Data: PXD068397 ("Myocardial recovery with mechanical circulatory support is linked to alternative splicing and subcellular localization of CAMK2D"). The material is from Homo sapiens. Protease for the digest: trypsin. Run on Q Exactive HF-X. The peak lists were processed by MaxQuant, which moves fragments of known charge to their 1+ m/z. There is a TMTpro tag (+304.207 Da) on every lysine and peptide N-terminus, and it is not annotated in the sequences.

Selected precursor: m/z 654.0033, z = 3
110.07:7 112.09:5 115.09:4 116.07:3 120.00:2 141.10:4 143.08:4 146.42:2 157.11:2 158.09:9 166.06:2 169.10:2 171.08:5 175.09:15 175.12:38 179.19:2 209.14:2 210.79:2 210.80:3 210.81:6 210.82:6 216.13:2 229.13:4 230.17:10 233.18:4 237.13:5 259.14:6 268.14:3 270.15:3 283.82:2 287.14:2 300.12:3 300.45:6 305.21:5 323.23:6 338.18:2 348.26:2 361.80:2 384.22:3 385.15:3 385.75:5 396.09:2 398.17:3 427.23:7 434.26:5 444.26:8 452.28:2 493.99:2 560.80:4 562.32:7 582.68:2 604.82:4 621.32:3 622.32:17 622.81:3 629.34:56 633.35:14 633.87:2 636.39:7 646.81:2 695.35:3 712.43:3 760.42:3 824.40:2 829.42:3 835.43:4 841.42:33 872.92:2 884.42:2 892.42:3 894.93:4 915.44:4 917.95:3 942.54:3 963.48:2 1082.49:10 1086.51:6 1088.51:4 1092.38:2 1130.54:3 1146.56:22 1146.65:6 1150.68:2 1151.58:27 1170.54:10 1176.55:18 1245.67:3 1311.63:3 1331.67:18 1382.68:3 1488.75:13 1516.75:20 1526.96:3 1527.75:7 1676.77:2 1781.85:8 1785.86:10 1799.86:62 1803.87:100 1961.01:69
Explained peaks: 112.09 -> imm(R-17) | 157.11 -> y1-18 | 158.09 -> y1-17 | 175.12 -> y1 | 259.14 -> y2-17 | 270.15 -> internal PAT | 305.21 -> intact tag | 398.17 -> internal PDGQ | 427.23 -> y4-17 | 434.26 -> b1 | 444.26 -> y4 | 562.32 -> b2 | 629.34 -> y6 | 633.35 -> b3 | 835.43 -> b4 | 841.42 -> y8 | 963.48 -> b5 | 1331.67 -> b8 | 1488.75 -> a10 | 1516.75 -> b10
Putative peptide: EQAW[+15.9949]QRPDGQPATR [0.90]
Calculated mass: 1958.9883 Da
Precursor mass error: -0.1 ppm
Source protein: Basement membrane-specific heparan sulfate proteoglycan core protein (HSPG2, P98160)
Location: 1061-1074
Observed mass: 1958.988 Da